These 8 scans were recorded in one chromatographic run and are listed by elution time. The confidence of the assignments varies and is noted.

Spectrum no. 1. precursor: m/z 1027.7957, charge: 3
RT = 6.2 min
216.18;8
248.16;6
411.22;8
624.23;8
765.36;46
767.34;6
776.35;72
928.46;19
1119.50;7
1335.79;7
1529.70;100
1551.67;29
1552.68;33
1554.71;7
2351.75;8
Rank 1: C(cam)LEVEGHRLC(cam)HC(cam)PVGYTGAFC(cam)DVDTK via the M+1 peak
Match confidence: toss-up
Identified fragments: 248.16 is y2 | 765.36 is y14 2+ | 767.34 is b12-H2O 2+ | 776.35 is b12 2+ | 1119.50 is y19-H2O 2+ | 1529.70 is y14 | 1551.67 is b12 | 1552.68 is b12 M+1

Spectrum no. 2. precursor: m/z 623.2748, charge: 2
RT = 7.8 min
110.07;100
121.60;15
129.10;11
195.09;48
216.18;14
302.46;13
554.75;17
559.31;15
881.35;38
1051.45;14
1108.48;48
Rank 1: HGGLYH(ox)ENM(ox)R
Match confidence: long shot
Identified fragments: 110.07 is immonium H | 195.09 is b2 | 554.75 is y9 2+ | 881.35 is y6 | 1051.45 is y8 | 1108.48 is y9

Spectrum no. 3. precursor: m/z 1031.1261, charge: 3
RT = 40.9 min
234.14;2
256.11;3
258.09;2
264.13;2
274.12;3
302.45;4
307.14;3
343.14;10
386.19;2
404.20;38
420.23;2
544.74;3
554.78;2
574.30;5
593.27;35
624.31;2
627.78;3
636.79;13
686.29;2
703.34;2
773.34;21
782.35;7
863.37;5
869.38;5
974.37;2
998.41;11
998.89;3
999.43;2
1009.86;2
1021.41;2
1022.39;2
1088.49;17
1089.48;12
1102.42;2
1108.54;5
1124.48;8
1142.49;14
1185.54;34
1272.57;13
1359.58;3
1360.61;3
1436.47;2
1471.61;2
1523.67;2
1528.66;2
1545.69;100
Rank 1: ISEENETTC(cam)YMGKWSSPPQC(cam)EGLPC(cam)K via the M+3 peak
Match confidence: very likely
Next best: ISEEN(deam)ETTC(cam)YMGKWSSPPQC(cam)EGLPC(cam)K via the M+2 peak - long shot
Mods: carbamidomethylation on C9, carbamidomethylation on C20 and carbamidomethylation on C25 | Formula: C129H198N34O46S4 | Cleavages seen: 11 of 25 | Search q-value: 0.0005 | From protein: Complement factor H (CFH, P08603) | Species: Homo sapiens | Residues whose order the peaks leave open: I1-K13, P18-Q19, G22-L23
Identified fragments (top candidate): 256.11 is internal WS-H2O | 258.09 is internal PC(cam) | 274.12 is internal WS | 307.14 is y2 | 386.19 is y3-H2O | 404.20 is y3 | 544.74 is y9 2+ | 574.30 is y5 | 593.27 is y10 2+ | 627.78 is y11-H2O 2+ | 636.79 is y11 2+ | 703.34 is y6 | 773.34 is y13 2+ | 863.37 is y7 | 1088.49 is y9 | 1185.54 is y10 | 1272.57 is y11 | 1359.58 is y12 | 1471.61 is b25 2+ | 1528.66 is y13-NH3 | 1545.69 is y13

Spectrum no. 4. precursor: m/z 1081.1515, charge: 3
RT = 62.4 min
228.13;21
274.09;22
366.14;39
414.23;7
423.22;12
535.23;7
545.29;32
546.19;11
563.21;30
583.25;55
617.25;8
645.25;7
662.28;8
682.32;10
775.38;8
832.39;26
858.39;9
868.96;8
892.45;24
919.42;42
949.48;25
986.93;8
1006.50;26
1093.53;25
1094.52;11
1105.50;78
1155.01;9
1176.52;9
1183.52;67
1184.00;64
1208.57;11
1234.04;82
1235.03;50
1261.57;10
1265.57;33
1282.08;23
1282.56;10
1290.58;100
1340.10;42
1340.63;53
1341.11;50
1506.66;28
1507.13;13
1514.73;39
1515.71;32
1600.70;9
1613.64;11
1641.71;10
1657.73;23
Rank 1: C(cam)SSN(deam)LVLTGSSEREC(cam)QGNGVWSGTEPIC(cam)R
Match confidence: likely
Identified fragments: 545.29 is y4 | 546.19 is b5-NH3 | 563.21 is b5 | 645.25 is b6-NH3 | 662.28 is b6 | 775.38 is b7 | 832.39 is y7 | 858.39 is b8-H2O | 919.42 is y8 | 1105.50 is y9 | 1155.01 is y20 2+ | 1183.52 is y21 2+ | 1234.04 is b23 2+ | 1282.08 is y23-NH3 2+ | 1290.58 is y23 2+ | 1340.10 is y24 2+

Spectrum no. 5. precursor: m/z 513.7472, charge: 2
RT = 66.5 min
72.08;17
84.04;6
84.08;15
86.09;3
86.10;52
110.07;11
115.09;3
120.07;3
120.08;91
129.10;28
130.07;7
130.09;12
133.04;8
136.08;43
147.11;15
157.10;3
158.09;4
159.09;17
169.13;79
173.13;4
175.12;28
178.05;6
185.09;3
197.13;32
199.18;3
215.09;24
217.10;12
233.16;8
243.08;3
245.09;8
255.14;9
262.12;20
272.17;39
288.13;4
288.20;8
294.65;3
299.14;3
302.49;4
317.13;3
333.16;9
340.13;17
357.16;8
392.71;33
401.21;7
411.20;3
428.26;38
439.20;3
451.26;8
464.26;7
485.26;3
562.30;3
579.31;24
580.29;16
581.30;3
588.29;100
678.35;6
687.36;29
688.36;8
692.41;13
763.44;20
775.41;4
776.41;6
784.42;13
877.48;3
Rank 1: C(pyrocam)VPVC(cam)GVPR
Match confidence: likely
Identified fragments: 72.08 is immonium V | 133.04 is immonium C(cam) | 158.09 is y1-NH3 | 175.12 is y1 | 215.09 is a2 | 243.08 is b2 | 255.14 is y2-NH3 | 272.17 is y2 | 294.65 is y5 2+ | 317.13 is internal VC(cam)G | 340.13 is b3 | 357.16 is internal PVC(cam) | 392.71 is y7 2+ | 411.20 is a4 | 428.26 is y4 | 439.20 is b4 | 588.29 is y5 | 687.36 is y6 | 784.42 is y7

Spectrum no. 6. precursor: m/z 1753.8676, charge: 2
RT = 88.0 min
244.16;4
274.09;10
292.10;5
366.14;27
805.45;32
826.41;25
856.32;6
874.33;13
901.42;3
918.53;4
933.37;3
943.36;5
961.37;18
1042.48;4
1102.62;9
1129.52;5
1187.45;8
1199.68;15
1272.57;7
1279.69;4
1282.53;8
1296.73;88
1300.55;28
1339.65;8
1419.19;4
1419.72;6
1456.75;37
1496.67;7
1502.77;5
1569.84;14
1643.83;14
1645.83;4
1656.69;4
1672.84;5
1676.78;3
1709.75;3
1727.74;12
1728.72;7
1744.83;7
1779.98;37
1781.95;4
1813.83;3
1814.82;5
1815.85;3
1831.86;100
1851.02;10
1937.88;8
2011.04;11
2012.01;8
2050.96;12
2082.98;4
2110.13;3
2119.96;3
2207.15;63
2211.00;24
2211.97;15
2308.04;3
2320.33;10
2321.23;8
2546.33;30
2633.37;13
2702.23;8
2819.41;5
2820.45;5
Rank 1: C(pyrocam)TEEGKWSPELPVC(cam)APIIC(cam)PPPSIPTFATLR
Match confidence: likely
Identified fragments: 805.45 is y7 | 856.32 is b7-H2O | 874.33 is b7 | 918.53 is y8 | 933.37 is a8 | 943.36 is b8-H2O | 961.37 is b8 | 1102.62 is y10 | 1187.45 is b10 | 1199.68 is y11 | 1279.69 is y12-NH3 | 1282.53 is b11-H2O | 1296.73 is y12 | 1300.55 is b11 | 1456.75 is y13 | 1496.67 is b13 | 1502.77 is y27 2+ | 1569.84 is y14 | 1656.69 is b14 | 1709.75 is b15-H2O | 1727.74 is b15 | 1744.83 is precursor-H2O 2+ | 1779.98 is y16 | 1851.02 is y17 | 1937.88 is b17 | 2011.04 is y18 | 2050.96 is b18 | 2110.13 is y19 | 2207.15 is y20 | 2211.00 is b19 | 2308.04 is b20 | 2546.33 is y23 | 2633.37 is y24 | 2702.23 is b24 | 2819.41 is y25

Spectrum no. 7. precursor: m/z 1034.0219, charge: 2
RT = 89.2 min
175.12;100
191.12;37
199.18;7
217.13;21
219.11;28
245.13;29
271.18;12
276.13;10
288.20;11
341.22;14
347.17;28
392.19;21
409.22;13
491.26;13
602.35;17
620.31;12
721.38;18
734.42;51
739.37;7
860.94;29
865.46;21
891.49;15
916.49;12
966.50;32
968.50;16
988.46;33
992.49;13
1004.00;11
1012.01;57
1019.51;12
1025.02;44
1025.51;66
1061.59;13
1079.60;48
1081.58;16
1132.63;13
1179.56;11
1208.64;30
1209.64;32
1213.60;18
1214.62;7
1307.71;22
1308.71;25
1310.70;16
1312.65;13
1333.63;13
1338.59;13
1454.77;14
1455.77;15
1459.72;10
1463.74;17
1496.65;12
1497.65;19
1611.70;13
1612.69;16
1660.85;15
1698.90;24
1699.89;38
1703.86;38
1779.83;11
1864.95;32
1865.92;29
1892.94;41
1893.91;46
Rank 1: none found

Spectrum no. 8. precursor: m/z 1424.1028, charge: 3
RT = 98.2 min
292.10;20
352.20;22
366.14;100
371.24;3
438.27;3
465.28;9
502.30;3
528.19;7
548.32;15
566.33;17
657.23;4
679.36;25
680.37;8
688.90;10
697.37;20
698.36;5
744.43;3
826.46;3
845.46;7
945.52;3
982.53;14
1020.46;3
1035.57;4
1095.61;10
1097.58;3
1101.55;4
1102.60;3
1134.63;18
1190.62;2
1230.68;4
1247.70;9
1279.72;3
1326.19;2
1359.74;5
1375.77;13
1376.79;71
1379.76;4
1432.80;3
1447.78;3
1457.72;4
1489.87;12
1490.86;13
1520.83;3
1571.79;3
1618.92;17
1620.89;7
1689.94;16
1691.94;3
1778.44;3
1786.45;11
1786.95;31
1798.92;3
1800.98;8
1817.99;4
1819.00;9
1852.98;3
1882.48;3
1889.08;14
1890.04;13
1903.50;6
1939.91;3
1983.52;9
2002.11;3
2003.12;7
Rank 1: TIHLTMPQLVLQGSYDLQDLLAQ(deam)AELPAILHTELNLQK via the M+1 peak
Match confidence: very likely
Mods: deamidation on Q23 | Formula: C192H314N48O59S | Cleavages seen: 22 of 37 | From protein: Angiotensinogen (AGT, P01019) | Species: Homo sapiens | Residues whose order the peaks leave open: T1-H3, P7-L9, S14-L20, A28-I29, E33-L34, N35-K38
Identified fragments: 352.20 is b3 | 438.27 is internal PQLV | 465.28 is b4 | 502.30 is y4 | 548.32 is y9 2+ | 566.33 is b5 | 679.36 is b6-H2O | 688.90 is y12 2+ | 697.37 is b6 | 744.43 is y6 | 845.46 is y7 | 945.52 is y17 2+ | 982.53 is y8 | 1035.57 is b9 | 1095.61 is y9 | 1134.63 is b10 | 1190.62 is b21 2+ | 1230.68 is b11-NH3 | 1247.70 is b11 | 1279.72 is y11 | 1326.19 is b24 2+ | 1359.74 is y12-NH3 | 1375.77 is b12 | 1376.79 is y12 | 1432.80 is b13 | 1447.78 is y26 2+ | 1489.87 is y13 | 1618.92 is y14 | 1689.94 is y15 | 1778.44 is y32-NH3 2+ | 1786.95 is y32 2+ | 1800.98 is y16-H2O | 1819.00 is y16 | 1890.04 is y17 | 2003.12 is y18

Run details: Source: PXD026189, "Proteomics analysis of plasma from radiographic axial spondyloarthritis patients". The specimen is from Homo sapiens. Recorded for this sample: material: depleted plasma; time: baseline; treatment: none (pre-treatment); clinical group: axial spondyloarthritis, non-responder. The proteins underwent trypsin digestion. MS used: Q Exactive HF.